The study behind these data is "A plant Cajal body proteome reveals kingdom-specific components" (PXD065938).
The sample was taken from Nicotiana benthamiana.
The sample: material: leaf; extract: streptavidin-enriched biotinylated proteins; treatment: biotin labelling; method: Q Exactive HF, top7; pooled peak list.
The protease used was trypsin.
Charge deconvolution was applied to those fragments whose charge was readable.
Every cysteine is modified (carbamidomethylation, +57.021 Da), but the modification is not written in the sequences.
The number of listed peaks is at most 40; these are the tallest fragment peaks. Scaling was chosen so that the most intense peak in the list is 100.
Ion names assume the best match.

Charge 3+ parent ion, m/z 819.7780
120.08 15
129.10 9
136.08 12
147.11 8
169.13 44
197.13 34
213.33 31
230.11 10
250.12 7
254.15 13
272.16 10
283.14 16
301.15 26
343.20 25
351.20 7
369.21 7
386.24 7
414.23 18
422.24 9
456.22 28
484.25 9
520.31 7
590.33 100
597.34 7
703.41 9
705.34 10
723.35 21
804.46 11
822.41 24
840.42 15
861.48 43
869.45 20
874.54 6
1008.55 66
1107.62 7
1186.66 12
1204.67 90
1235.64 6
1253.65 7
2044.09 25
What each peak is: {"147.11": "y1", "351.20": "y3", "422.24": "y4", "590.33": "y6", "703.41": "y7", "804.46": "y8", "861.48": "y9", "1008.55": "y10", "1107.62": "y11", "1204.67": "y12", "2044.09": "y20", "272.16": "b3", "343.20": "b4", "414.23": "b5", "869.45": "b9", "1253.65": "b13", "129.10": "y1-18", "1186.66": "y12-18", "254.15": "b3-18", "1235.64": "b13-18", "386.24": "a5", "169.13": "int. VP-28", "197.13": "int. VP", "230.11": "int. SAA", "301.15": "int. SAAA", "369.21": "int. GTIP", "456.22": "int. PPFN", "120.08": "imm F"}
Top candidate: LSAAAPPFNPSTVPVFGTIPAAGFK
Match confidence: 99%
Modified residues: none | Chemical formula: C117H177N27O31 | Monoisotopic mass: 2456.3104 Da | Matched intensity: 80% | Bonds covered: 14 of 24 | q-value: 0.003